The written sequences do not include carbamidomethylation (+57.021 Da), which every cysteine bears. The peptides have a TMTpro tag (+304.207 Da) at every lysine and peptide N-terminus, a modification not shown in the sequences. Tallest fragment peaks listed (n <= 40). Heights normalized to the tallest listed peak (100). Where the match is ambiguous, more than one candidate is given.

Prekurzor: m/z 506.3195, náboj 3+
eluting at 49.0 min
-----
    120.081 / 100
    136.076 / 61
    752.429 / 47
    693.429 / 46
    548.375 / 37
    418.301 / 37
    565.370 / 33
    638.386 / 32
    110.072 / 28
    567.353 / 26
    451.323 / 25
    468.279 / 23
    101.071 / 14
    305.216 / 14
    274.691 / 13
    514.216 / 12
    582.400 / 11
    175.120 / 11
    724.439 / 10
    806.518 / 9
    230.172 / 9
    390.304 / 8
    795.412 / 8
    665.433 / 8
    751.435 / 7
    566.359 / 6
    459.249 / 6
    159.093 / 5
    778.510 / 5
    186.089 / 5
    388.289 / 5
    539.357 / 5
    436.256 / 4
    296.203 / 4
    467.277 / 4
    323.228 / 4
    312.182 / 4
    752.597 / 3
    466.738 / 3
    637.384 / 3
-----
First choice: LFQLYPK
ID confidence: firm, 98%
Molecular formula: C62[13C]14H119N11[15N]4O16; Mass error: +3.7 ppm; Intensity explained: 62%; Cleavages seen: 6 of 6; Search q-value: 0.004; Protein match: Large ribosomal subunit protein mL41 (Mrpl41, Q9CQN7); Residues whose order the peaks leave open: none
Peak annotations: 101.071 = imm(Q); 120.081 = imm(F); 136.076 = imm(Y); 274.691 = y2^2; 305.216 = cleaved tag; 390.304 = a1; 418.301 = b1; 451.323 = y1; 468.279 = y5-17^2; 548.375 = y2; 565.370 = b2; 665.433 = a3; 693.429 = b3; 806.518 = b4

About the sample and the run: Sampled organism(s): Mus musculus. The protease used was trypsin. Analysis was carried out on Orbitrap Fusion Lumos.